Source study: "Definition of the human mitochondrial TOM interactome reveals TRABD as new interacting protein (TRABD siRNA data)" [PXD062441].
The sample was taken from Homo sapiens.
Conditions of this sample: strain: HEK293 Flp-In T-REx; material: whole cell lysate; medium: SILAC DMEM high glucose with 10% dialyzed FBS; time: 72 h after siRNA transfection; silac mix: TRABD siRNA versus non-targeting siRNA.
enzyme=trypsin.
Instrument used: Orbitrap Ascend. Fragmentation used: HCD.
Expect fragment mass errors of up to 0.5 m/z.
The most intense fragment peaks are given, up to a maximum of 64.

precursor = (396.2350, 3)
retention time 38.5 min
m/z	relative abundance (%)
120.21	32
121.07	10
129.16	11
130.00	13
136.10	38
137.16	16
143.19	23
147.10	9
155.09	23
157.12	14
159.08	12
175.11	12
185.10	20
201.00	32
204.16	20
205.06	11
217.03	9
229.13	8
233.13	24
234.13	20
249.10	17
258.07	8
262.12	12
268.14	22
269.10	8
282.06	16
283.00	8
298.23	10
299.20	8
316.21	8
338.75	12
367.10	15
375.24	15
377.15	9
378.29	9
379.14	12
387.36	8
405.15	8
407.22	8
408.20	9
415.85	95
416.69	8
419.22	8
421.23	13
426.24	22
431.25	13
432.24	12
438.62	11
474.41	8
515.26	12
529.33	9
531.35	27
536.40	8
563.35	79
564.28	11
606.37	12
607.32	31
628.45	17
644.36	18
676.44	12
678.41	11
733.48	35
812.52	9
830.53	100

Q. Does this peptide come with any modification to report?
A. Modified: yes (a heavy SILAC label on R11).

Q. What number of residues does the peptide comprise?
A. Its length is 11 residues.

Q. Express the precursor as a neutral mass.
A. The m/z less the proton mass (1.00728), all multiplied by 3, is 1185.683 Da.

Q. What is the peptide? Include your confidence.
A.
#1 IGSVPGIHQLR[+10.0083] (confidence 99%)

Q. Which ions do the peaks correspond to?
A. y1 at 185.10 | b3 at 258.07 | y2 at 298.23 | y5++ at 338.75 | y7++ at 415.85 | y3 at 426.24 | y4 at 563.35 | y4 M+1 at 564.28 | b7-H2O at 606.37 | y5 at 676.44 | y6 at 733.48 | y7 at 830.53

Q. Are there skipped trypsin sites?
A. None were missed.